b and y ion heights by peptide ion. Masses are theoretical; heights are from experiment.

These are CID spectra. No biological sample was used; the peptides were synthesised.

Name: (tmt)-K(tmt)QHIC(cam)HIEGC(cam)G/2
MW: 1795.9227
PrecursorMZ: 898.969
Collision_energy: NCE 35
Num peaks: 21
422.134 1 y4
535.218 3 y5
541.729 4 y9++
563.334 13 b5++
587.428 14 b1
631.863 82 b6++
672.277 13 y6
688.405 61 b7++
715.487 14 b2
752.927 100 b8++
781.437 27 b9++
832.308 22 y7
852.546 32 b3
861.453 25 b10++
945.392 6 y8
965.630 32 b4
1082.451 7 y9
1125.660 11 b5
1210.509 2 y10
1262.719 3 b6
1375.803 2 b7

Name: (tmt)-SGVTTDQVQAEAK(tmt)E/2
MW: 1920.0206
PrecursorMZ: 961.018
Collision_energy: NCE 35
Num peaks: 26
317.202 5 b1
374.224 8 b2
473.292 18 b3
505.318 11 y2
574.340 10 b4
576.355 30 y3
675.387 9 b5
705.398 16 y4
774.409 2 y12++
776.435 23 y5
790.414 93 b6
887.491 100 b13++
904.494 24 y6
918.473 25 b7
1003.562 14 y7
1017.541 20 b8
1131.621 54 y8
1145.600 17 b9
1216.637 11 b10
1246.648 13 y9
1345.680 17 b11
1347.695 15 y10
1416.717 7 b12
1448.743 16 y11
1547.811 1 y12
1604.833 4 y13

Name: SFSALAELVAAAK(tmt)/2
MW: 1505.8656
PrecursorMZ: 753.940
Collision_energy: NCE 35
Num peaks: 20
376.276 87 y1
447.313 100 y2
501.313 2 y8++
506.261 3 b5
518.350 93 y3
557.855 2 y9++
577.298 3 b6
589.387 69 y4
688.456 40 y5
706.341 7 b7
710.424 6 y12++
801.540 22 y6
819.425 15 b8
918.493 32 b9
930.582 13 y7
989.530 43 b10
1001.619 6 y8
1060.567 58 b11
1114.703 7 y9
1131.604 53 b12

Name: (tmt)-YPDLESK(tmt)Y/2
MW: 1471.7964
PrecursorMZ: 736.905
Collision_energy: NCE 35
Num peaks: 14
393.234 49 b1
490.286 1 b2
539.339 6 y2
540.792 3 y7++
605.313 68 b3
626.371 23 y3
646.369 35 b7++
718.397 5 b4
755.414 8 y4
847.440 14 b5
868.498 68 y5
934.472 2 b6
983.525 3 y6
1080.578 100 y7

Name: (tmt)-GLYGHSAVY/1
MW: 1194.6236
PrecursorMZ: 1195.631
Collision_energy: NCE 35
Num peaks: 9
400.276 4 b2
563.339 10 b3
620.361 10 b4
757.419 22 b5
796.362 2 y7
844.451 26 b6
909.446 1 y8
915.489 47 b7
1014.557 100 b8

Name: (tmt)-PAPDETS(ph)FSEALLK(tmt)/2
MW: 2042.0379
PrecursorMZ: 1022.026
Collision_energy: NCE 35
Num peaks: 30
376.276 100 y1
398.260 25 b2
489.360 49 y2
495.313 12 b3
602.444 29 y3
610.340 58 b4
652.839 15 y9++
673.481 38 y4
717.360 8 y10++
739.382 32 b5
774.873 32 y11++
802.524 35 y5
823.400 14 y12++
840.430 26 b6
858.918 34 y13++
889.556 42 y6
1007.428 49 b7
1036.624 26 y7
1154.497 8 b8
1203.622 15 y8
1241.529 15 b9
1304.670 25 y9
1370.571 8 b10
1433.713 6 y10
1441.609 14 b11
1548.740 28 y11
1554.693 8 b12
1645.792 17 y12
1667.777 40 b13
1716.829 14 y13

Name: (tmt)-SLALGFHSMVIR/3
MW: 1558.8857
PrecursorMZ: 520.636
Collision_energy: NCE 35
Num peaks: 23
175.119 9 y1
288.203 4 y2
317.202 2 b1
371.705 41 y6++
387.271 9 y3
430.286 8 b2
445.239 10 y7++
473.750 19 y8++
478.282 49 b7++
501.323 39 b3
530.292 4 y9++
565.811 3 y10++
587.318 15 b9++
605.344 100 y5
614.407 17 b4
622.353 8 y11++
636.852 18 b10++
671.429 52 b5
693.394 5 b11++
742.403 29 y6
818.497 66 b6
889.471 3 y7
946.493 5 y8

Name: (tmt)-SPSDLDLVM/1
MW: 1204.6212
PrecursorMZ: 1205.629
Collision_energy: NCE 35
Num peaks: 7
501.287 1 b3
616.314 45 b4
729.398 9 b5
844.425 100 b6
889.434 7 y8
957.509 65 b7
1056.578 95 b8

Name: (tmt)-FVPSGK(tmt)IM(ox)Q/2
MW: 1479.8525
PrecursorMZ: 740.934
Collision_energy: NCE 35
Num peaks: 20
294.112 2 y2
377.239 52 b1
407.196 1 y3
476.307 91 b2
503.284 7 y7++
537.839 11 b6++
552.818 3 y8++
573.360 1 b3
594.381 22 b7++
660.392 6 b4
667.899 100 b8++
717.413 8 b5
764.454 1 y4
821.475 5 y5
908.507 2 y6
1005.560 94 y7
1074.671 3 b6
1104.628 15 y8
1187.755 6 b7
1334.791 2 b8

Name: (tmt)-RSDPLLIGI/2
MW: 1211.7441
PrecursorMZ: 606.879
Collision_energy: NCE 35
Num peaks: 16
189.123 1 y2
302.207 3 y3
343.195 1 b4++
386.271 4 b1
399.737 13 b5++
415.292 2 y4
456.279 71 b6++
473.303 1 b2
512.821 87 b7++
541.332 31 b8++
588.330 100 b3
625.428 39 y6
798.467 8 b5
911.551 27 b6
1024.635 4 b7
1081.657 2 b8